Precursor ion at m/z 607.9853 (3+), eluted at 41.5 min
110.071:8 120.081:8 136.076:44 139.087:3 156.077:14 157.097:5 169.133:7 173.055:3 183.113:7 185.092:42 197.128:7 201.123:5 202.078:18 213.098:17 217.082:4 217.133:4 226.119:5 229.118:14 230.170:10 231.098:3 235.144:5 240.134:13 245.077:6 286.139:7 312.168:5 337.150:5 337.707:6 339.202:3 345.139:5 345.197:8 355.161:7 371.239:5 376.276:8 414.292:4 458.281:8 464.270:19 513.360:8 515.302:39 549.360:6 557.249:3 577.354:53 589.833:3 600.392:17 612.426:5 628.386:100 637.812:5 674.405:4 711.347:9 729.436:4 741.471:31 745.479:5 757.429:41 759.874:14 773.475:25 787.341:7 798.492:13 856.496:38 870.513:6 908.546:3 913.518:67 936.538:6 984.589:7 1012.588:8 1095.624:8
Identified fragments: 110.071 (immonium H) | 120.081 (immonium F) | 136.076 (immonium Y) | 156.077 (y1) | 213.098 (y2) | 230.170 (tag ion) | 312.168 (y3) | 345.139 (int TEN) | 464.270 (b2) | 549.360 (a3) | 557.249 (y5) | 577.354 (b3) | 674.405 (b4) | 745.479 (a5) | 773.475 (b5) | 787.341 (y7) | 908.546 (a6) | 936.538 (b6)
Matches:
1) (tmt)-SFIPVYVTENMVGH, high
Modifications: a TMT 6/10/11-plex tag on the N-terminus
Chemical formula: C81[13C]4H129N18[15N]O23S
Precursor error: +0.4 ppm
Bond coverage: 10 of 13
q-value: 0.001
Source protein: Small ribosomal subunit protein uS19 (rpsS, A0A0N0IVC5)
Observed mass: 1820.934 Da
Peptide ends: one end was not made by the enzyme

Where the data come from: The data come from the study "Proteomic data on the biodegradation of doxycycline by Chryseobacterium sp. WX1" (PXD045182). The sample was prepared from Chryseobacterium sp. P567. The sample: strain: WX1; material: cells; time: 24 h; medium: doxycycline degradation medium. Digest: trypsin. These are HCD spectra acquired on Orbitrap Exploris 480.